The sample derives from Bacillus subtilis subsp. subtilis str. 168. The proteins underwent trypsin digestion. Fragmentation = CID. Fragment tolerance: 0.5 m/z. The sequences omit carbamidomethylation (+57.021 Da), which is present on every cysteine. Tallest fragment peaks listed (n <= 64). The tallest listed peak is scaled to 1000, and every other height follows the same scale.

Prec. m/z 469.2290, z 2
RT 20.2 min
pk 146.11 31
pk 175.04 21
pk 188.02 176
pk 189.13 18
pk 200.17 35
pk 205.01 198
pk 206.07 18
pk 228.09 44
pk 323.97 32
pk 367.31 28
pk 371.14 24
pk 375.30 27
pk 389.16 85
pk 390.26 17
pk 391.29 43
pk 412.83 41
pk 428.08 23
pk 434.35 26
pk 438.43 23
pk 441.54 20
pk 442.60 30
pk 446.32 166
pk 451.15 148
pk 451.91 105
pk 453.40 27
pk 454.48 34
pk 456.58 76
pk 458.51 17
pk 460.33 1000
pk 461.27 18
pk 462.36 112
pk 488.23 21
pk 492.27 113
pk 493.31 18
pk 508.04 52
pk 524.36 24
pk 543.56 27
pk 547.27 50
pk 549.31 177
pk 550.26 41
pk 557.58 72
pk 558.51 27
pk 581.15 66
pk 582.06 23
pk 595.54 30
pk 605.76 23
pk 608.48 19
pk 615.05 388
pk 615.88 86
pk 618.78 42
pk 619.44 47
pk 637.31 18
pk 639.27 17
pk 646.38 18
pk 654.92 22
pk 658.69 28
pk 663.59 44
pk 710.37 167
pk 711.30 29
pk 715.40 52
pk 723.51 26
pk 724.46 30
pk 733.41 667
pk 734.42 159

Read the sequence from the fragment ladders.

Precursor neutral mass is 936.443 Da (m/z 469.2290, charge state 2+).

y series | from C-terminus | start H2O + H+ (19.018):
y1 205.01: +185.99 = W
y3 389.16: +184.15 = a gap, perhaps A + L/I, or P + S
y4 446.32: +57.16 = G
y5 547.27: +100.95 = T
y6 710.37: +163.10 = Y
Gap between the last y ion and the whole peptide (MH+): 227.08 = a gap, perhaps A + R, or K/Q + V, or L/I + N

b ladder as read from the N-terminus, with a proton (1.007) as the base:
b2 228.09: +227.08 = a gap, perhaps A + R, or K/Q + V, or L/I + N
b3 391.29: +163.20 = Y
b4 492.27: +100.98 = T
b5 549.31: +57.04 = G
b6 646.38: +97.07 = P
b7 733.41: +87.03 = S
Step from the last b ion to MH+ less water: 186.03 = W

Sequence with mass gaps: <227.08>YTGPSW.

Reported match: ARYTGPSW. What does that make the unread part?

- AR: calculated 227.138, observed 227.08
Calculated mass 936.445 Da; observed 936.443 Da.

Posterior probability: 99%
Fragment matches:
mz,ion
460.33,parent-H2O++
733.41,b7+
205.01,y1+
549.31,b5+
710.37,y6+
446.32,y4+
734.42,b7+ isotope
492.27,b4+
389.16,y3+
715.40,b7-H2O+
547.27,y5+
228.09,b2+
391.29,b3+
550.26,b5+ isotope
200.17,a2+
711.30,y6+ isotope
493.31,b4+ isotope
646.38,b6+
390.26,y3+ isotope